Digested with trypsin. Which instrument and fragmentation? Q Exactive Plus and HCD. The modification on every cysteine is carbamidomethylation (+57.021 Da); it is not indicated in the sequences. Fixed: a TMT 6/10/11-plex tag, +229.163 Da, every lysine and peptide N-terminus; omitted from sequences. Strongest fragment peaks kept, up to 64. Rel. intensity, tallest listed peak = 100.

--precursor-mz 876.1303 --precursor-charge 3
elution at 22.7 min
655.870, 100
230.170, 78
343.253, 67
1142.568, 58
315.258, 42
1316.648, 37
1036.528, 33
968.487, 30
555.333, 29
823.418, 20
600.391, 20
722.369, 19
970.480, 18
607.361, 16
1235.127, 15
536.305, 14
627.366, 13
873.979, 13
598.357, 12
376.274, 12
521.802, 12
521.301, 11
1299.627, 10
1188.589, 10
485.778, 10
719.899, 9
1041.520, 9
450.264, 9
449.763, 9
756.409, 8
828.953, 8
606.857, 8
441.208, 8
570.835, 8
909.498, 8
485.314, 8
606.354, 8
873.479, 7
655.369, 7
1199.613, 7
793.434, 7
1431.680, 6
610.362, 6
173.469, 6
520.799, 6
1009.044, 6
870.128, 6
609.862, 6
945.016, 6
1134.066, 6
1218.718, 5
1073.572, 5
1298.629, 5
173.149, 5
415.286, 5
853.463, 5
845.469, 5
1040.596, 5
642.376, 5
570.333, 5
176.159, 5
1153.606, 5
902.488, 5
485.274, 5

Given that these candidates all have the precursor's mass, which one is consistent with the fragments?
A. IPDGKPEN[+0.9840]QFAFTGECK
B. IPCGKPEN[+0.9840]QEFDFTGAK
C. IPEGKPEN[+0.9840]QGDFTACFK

Selected: A, IPDGKPEN[+0.9840]QFAFTGECK.

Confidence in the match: confident
Labelled peaks: 230.170 cleaved tag, 315.258 a1, 343.253 b1, 376.274 y1, 415.286 internal GK, 485.314 b5 2+, 536.305 y2, 555.333 b3, 598.357 b7 2+, 627.366 internal PDGK, 655.870 b8 2+, 719.899 b9 2+, 722.369 y4, 793.434 b10 2+, 823.418 y5, 828.953 b11 2+, 853.463 internal PDGKPE, 870.128 precursor-H2O 3+, 902.488 b12 2+, 970.480 y6, 1036.528 y14 2+, 1041.520 y7, 1142.568 y16 2+, 1188.589 y8, 1298.629 y9-H2O, 1299.627 y9-NH3, 1316.648 y9, 1431.680 y10